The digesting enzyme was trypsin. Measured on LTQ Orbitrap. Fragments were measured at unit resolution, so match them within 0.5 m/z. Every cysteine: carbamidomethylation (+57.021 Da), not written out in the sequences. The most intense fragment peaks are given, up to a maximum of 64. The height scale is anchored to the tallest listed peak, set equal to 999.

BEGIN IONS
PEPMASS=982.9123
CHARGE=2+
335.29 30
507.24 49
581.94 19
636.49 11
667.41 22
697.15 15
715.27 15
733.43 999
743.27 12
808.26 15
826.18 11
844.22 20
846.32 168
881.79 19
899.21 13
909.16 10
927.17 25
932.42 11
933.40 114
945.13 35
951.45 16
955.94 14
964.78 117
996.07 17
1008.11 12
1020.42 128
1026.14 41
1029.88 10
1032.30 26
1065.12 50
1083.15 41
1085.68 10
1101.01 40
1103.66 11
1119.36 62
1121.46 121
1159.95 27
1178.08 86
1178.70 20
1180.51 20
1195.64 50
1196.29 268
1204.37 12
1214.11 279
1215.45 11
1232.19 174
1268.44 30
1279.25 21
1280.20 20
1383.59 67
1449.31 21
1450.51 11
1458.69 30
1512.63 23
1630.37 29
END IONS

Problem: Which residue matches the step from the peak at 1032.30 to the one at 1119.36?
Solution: The distance between the peaks is 87.06, which fits the residue mass of serine (S), 87.03.

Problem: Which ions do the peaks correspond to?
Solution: 335.29 = y2 +CR | 507.24 = y4 +GD | 733.43 = y6 +PE | 846.32 = y7 +L | 933.40 = y8 +S | 1020.42 = y9 +S | 1121.46 = y10 +T | 1268.44 = y11 +F | 1383.59 = y12 +D | 1512.63 = y13 +E | 844.22 = b7 | 945.13 = b8 +T | 1032.30 = b9 +S | 1119.36 = b10 +S | 1232.19 = b11 +L | 1458.69 = b13 +PE | 927.17 = b8-H2O

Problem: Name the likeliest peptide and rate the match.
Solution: TTSYEDFTSSLPEGDCR
Match probability: 99%
Other possibilities: none close

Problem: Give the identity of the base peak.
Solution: m/z 733.43, ion y6, the last 6 residues (PEGDCR), charge 1+.

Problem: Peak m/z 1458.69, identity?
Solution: m/z 1458.69 = b13; the first 13 residues (TTSYEDFTSSLPE), charge 1+.

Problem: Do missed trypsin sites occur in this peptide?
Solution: No site was missed.

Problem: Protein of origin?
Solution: Actin-depolymerizing factor 4 (ADF4, Q84TB3), residues 50 to 66 (other genes whose proteins hold it: 1).